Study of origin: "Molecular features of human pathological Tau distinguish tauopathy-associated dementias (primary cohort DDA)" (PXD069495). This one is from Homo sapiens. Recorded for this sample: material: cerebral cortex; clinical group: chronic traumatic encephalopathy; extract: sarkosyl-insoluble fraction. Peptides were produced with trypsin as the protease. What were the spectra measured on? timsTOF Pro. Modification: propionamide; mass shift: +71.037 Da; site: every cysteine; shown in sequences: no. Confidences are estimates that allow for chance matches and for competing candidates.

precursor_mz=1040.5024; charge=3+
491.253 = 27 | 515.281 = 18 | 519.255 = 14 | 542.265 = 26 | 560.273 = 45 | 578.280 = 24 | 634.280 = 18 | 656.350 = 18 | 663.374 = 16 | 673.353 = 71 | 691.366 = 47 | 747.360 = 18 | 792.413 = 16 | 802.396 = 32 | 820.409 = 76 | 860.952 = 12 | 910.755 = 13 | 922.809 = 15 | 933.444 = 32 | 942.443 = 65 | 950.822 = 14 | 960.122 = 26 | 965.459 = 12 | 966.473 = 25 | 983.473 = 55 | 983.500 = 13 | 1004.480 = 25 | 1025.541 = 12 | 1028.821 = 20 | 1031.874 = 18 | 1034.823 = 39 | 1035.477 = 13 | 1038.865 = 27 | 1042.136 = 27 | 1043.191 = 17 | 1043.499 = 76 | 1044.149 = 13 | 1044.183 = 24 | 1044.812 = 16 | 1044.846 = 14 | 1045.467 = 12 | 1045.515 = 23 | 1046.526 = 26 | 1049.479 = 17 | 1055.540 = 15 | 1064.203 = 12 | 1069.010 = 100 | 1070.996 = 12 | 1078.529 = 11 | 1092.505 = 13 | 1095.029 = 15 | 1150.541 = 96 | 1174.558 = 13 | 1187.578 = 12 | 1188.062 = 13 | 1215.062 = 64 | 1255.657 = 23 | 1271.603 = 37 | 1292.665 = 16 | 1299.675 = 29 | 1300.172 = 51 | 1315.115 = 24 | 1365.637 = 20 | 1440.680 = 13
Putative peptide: EIFTSLEYGPVPESHACALAWLDTQDR (fairly confident, 90%)
Calculated monoisotopic mass: 3118.4706 Da; Bonds covered: 12 of 26; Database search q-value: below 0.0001; From protein: Aldehyde dehydrogenase family 16 member A1 (ALDH16A1, Q8IZ83); Location: 12-38; Taxon: Homo sapiens; Precursor neutral mass: 3118.485 Da
Peak identities: 491.25 (b4+) | 519.26 (y4+) | 560.27 (b5-H2O+) | 578.28 (b5+) | 634.28 (y5+) | 663.37 (a6+) | 673.35 (b6-H2O+) | 691.37 (b6+) | 747.36 (y6+) | 792.41 (a7+) | 802.40 (b7-H2O+) | 820.41 (b7+) | 933.44 (y7+) | 942.44 (y16++) | 965.46 (b8-H2O+) | 983.47 (b8+) | 1004.48 (y8+) | 1034.82 (prec-NH3+++) | 1069.01 (y19++) | 1150.54 (y20++) | 1215.06 (y21++) | 1271.60 (y22++) | 1315.12 (y23++) | 1365.64 (y24++)